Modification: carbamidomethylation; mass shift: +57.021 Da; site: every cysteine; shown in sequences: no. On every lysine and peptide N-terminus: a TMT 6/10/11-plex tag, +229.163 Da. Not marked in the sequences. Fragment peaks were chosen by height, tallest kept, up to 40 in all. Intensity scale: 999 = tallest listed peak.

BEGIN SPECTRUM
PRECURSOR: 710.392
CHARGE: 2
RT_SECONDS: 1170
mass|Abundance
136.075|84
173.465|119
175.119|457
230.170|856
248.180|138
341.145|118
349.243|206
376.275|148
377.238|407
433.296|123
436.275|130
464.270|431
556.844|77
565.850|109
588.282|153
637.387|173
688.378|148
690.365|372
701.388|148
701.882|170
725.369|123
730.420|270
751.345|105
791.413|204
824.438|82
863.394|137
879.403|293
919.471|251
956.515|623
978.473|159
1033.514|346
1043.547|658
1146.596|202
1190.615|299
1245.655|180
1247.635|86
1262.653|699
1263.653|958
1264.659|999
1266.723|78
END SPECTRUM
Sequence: FSPETQNLVR
Chance of being right: 0.99
Alternative assignments: nothing close
Modified residues: only the fixed ones
Chemical formula: C60[13C]4H103N16[15N]O19
Calculated monoisotopic mass: 1418.7721 Da
Share of listed intensity explained: 52%
Bond coverage: 8 of 9
Protein: Importin N-terminal domain-containing protein (CTHT_0048920, G0SB52)
Position in protein: 1101-1110
Measured neutral mass: 1418.769 Da
Specificity: one end was not made by the enzyme
Stretches of unproven order: P3-E4
Explained peaks: 175.119 is y1; 230.170 is cleaved tag; 349.243 is a1; 377.238 is b1; 436.275 is a2; 464.270 is b2; 690.365 is b4; 701.388 is precursor-H2O++; 701.882 is precursor-NH3++; 730.420 is y6; 791.413 is b5; 919.471 is b6; 956.515 is y8; 1033.514 is b7; 1043.547 is y9; 1146.596 is b8; 1245.655 is b9

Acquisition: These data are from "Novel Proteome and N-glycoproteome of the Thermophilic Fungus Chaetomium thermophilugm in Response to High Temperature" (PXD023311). The sample was taken from Thermochaetoides thermophila. The sample: strain: CGMCC 3.17990; material: mycelium; medium: CCM medium; time: 3 days growth; temperature: 30, 50 and 55 °C mixed in one TMT set; fraction: 8. Digested with trypsin. Setup: Q Exactive Plus, HCD.